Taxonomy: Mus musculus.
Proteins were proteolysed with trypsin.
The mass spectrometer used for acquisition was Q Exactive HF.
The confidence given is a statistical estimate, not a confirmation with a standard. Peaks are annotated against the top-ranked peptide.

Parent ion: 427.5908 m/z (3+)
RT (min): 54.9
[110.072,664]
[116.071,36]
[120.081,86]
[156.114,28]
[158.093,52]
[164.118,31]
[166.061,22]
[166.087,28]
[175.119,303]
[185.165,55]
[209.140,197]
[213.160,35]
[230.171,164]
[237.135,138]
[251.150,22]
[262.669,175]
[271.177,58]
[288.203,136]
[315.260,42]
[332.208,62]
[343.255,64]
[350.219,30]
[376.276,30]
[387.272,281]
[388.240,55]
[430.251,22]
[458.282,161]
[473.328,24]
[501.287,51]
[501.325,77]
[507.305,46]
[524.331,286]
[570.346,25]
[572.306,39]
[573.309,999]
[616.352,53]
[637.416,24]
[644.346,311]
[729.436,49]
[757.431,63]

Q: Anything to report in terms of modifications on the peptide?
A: Yes. Present: a TMT 6/10/11-plex tag on the N-terminus.

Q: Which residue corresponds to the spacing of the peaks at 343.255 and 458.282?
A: The observed gap, 115.027, agrees with the residue mass of aspartate (D), 115.027.

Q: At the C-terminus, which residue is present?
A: That is arginine (R).

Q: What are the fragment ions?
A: 175.12 [y1], 288.20 [y2], 387.27 [y3], 524.33 [y4], 262.67 [y4^2], 637.42 [y5], 343.26 [b1], 458.28 [b2], 573.31 [b3], 644.35 [b4], 757.43 [b5], 158.09 [y1-NH3], 271.18 [y2-NH3], 507.31 [y4-NH3], 315.26 [a1], 616.35 [a4], 729.44 [a5], 185.17 [int VL-CO], 209.14 [int HV-CO], 213.16 [int VL], 237.14 [int HV], 251.15 [int IH], 350.22 [int IHV], 110.07 [imm H], 230.17 [whole tag]

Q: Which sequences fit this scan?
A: (tmt)-LDDAIHVLR
Certainty: very high, 99%

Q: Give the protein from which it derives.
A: Transcription factor 12 (Tcf12, Q61286), residues 431 to 439; number of other genes with the same peptide: 1.

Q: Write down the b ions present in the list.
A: b1, b2, b3, b4 and b5.